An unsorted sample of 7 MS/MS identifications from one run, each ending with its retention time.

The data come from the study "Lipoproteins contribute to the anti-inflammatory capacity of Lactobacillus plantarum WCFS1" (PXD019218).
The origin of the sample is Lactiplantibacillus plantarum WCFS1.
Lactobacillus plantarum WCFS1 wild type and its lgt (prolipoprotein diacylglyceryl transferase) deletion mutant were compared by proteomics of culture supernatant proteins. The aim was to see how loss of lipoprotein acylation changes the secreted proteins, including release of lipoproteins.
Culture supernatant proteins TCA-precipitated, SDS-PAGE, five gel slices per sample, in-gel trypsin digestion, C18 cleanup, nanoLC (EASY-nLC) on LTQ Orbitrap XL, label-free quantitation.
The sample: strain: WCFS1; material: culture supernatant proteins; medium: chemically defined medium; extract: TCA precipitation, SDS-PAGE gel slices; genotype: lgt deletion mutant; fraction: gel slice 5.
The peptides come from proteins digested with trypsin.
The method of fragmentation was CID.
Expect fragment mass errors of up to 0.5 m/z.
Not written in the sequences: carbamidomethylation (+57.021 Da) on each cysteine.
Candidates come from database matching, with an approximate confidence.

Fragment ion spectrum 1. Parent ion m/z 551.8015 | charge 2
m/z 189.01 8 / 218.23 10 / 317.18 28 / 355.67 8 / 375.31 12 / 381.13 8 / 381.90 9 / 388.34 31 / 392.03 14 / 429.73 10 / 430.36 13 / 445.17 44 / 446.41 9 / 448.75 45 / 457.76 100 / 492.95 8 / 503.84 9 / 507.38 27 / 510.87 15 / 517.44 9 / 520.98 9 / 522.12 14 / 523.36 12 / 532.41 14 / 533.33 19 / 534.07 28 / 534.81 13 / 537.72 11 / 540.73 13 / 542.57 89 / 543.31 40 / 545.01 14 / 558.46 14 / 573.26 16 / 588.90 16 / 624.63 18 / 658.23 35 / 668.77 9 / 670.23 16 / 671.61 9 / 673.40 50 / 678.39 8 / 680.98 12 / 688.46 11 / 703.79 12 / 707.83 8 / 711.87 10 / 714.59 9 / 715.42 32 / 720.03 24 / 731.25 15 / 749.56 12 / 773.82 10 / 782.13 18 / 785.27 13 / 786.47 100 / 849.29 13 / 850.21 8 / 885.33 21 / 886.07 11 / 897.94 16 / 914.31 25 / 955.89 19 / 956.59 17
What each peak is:
  218.23 y2
  388.34 y4
  445.17 y5
  558.46 y6
  673.40 y7
  786.47 y8
  457.76 y9++
  189.01 b2
  317.18 b3
  430.36 b4
  658.23 b6
  715.42 b7
  885.33 b9
  956.59 b10
  542.57 prec-H2O++
Sequence: GMQLDLGGIAK
Reliability: very strong, 99%
Other possibilities: n/a
Eluted at 32.1 min

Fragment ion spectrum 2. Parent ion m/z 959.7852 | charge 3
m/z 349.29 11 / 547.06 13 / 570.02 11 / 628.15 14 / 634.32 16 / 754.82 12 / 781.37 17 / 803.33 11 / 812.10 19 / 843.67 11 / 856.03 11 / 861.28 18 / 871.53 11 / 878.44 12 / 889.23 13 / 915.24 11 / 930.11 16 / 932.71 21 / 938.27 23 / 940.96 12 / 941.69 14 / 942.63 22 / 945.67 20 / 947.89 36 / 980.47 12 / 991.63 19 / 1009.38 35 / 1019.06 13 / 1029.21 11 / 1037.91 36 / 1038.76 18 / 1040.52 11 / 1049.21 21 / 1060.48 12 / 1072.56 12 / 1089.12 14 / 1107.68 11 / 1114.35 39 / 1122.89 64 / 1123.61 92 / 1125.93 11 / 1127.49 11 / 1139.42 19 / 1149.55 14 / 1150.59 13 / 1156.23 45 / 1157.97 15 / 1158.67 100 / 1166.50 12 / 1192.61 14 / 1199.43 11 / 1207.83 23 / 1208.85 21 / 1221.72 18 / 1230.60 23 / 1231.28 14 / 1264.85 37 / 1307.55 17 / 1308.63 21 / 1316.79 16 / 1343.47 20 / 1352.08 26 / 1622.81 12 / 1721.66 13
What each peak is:
  547.06 y5
  634.32 y6
  781.37 y7
  1009.38 y9
  1156.23 y10
  930.11 y16++
  980.47 y17++
  1037.91 y18++
  1158.67 y21++
  1264.85 y23++
  843.67 y23+++
  803.33 b8
  1622.81 b15
  812.10 b15++
  1049.21 b19++
  1166.50 b21++
  1230.60 b22++
  1316.79 b24++
  1352.08 b25++
  878.44 y8-NH3
  1139.42 y10-NH3
  1221.72 b22-H2O++
  1122.89 y20++ or b20++
Sequence: FDSLVAGLDTNKFDVVM[Oxidation]NNM[Oxidation]SETAAR
Reliability: very strong, 99%
Other possibilities: n/a
Eluted at 36.3 min

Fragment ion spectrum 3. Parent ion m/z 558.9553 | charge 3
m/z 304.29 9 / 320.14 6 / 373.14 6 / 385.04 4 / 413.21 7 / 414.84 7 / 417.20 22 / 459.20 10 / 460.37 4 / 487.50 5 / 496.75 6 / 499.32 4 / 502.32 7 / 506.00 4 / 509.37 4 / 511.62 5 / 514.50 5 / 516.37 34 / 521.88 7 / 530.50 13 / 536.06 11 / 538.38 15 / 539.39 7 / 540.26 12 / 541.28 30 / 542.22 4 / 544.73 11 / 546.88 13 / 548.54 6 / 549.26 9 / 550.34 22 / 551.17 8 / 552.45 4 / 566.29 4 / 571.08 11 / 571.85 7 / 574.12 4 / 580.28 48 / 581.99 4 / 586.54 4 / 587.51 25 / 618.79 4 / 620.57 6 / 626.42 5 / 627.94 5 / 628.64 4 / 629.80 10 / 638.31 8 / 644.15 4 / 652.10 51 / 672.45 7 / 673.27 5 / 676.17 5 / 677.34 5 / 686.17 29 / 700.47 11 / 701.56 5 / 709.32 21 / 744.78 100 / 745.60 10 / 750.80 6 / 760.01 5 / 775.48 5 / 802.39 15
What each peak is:
  304.29 y2
  417.20 y3
  516.37 y4
  587.51 y5
  700.47 y6
  652.10 y11++
  709.32 y12++
  744.78 y13++
  802.39 y14++
  373.14 b4
  544.73 b10++
  580.28 b11++
  629.80 b12++
  541.28 b5-H2O
  542.22 b5-H2O iso1
  701.56 y6 iso1
Sequence: ADADWNSSKLAVLER
Reliability: very strong, 99%
Other possibilities: n/a
Eluted at 29.8 min

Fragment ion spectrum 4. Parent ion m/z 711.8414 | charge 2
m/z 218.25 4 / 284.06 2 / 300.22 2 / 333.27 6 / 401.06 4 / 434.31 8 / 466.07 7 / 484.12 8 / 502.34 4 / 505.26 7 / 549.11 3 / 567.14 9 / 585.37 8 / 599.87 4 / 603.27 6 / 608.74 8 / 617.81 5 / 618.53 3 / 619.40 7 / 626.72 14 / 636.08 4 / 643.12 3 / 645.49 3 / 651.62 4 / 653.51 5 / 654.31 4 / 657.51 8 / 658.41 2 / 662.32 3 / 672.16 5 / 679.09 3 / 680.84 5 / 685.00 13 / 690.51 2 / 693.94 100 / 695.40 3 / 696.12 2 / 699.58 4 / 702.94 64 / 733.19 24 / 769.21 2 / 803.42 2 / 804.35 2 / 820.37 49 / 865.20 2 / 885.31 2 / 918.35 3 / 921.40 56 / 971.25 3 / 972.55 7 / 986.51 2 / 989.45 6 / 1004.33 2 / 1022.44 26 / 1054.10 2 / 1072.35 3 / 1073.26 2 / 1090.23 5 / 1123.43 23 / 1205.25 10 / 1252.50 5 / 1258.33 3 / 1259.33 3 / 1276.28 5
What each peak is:
  218.25 y2
  333.27 y3
  434.31 y4
  505.26 y5
  619.40 y6
  733.19 y7
  820.37 y8
  921.40 y9
  1022.44 y10
  1123.43 y11
  1252.50 y12
  626.72 y12++
  300.22 b3
  401.06 b4
  502.34 b5
  603.27 b6
  804.35 b8
  918.35 b9
  989.45 b10
  803.42 y8-NH3
  484.12 b5-H2O
  585.37 b6-H2O
  702.94 prec-H2O++
Sequence: VAETTTSNNATDAK
Reliability: very strong, 99%
Other possibilities: n/a
Eluted at 7.4 min

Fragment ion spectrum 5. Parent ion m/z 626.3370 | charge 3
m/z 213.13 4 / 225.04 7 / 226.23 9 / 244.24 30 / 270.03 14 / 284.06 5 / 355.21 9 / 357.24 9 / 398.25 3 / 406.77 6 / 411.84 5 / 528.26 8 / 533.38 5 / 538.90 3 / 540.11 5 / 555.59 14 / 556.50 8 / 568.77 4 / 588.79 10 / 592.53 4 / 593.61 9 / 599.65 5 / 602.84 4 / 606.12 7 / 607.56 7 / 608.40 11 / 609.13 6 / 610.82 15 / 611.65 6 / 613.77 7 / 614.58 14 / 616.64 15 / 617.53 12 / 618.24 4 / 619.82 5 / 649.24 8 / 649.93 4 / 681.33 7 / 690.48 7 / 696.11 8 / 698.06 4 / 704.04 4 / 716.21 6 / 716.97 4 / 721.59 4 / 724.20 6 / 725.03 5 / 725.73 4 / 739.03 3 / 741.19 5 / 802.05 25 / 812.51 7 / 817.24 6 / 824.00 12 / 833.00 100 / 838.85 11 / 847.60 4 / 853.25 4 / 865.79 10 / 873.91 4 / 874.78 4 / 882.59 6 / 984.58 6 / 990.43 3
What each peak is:
  592.53 y5
  812.51 y7
  984.58 y9
  833.00 y15++
  882.59 y16++
  588.79 y16+++
  213.13 b2
  533.38 b10++
  614.58 b11++
  802.05 b15++
  865.79 b16++
  357.24 y3-NH3
  824.00 y15-H2O++
Sequence: IVSKQHEAGDYGFAVKK
Reliability: very strong, 99%
Other possibilities: n/a
Eluted at 14.9 min

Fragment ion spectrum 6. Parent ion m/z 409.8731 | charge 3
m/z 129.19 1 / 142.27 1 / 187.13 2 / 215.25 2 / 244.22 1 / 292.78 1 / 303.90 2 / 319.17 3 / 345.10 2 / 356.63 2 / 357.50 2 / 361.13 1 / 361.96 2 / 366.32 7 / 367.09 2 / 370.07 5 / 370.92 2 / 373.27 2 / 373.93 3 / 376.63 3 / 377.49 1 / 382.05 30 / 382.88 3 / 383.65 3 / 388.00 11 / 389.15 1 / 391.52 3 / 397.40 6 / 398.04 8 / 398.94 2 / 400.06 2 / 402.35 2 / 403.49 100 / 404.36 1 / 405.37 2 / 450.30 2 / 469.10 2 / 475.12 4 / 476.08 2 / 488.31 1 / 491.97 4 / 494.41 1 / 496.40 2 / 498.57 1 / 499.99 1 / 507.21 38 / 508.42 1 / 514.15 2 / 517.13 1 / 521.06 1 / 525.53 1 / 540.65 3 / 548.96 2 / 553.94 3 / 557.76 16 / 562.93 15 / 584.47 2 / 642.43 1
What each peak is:
  403.49 y4
  319.17 y6++
  376.63 y7++
  507.21 y9++
  557.76 y10++
  215.25 b2
  404.36 y4 iso1
Sequence: LTNFDSM[Oxidation]KAGK
Reliability: very strong, 98%
Other possibilities: n/a
Eluted at 11.7 min

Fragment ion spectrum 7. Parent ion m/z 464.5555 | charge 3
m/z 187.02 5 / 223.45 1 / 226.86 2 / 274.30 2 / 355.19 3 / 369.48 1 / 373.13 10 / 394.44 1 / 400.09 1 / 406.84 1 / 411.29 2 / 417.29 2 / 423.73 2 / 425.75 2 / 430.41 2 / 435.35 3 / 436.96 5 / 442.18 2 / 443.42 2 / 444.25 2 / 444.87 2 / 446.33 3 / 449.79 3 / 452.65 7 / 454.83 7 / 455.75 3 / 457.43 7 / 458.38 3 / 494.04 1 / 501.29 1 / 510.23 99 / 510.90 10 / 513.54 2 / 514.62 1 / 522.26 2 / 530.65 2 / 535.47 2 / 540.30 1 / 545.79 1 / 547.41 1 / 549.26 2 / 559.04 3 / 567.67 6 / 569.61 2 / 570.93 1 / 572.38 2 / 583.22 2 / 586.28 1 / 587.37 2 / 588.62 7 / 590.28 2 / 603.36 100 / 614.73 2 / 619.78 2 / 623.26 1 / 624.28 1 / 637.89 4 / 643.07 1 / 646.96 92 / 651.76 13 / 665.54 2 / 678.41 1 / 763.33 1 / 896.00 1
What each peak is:
  510.23 y8++
  567.67 y9++
  603.36 y10++
  646.96 y11++
  187.02 b2
  373.13 b4
  355.19 b4-H2O
Sequence: VSADPSYKSYM[Oxidation]K
Reliability: very strong, 99%
Other possibilities: n/a
Eluted at 12.6 min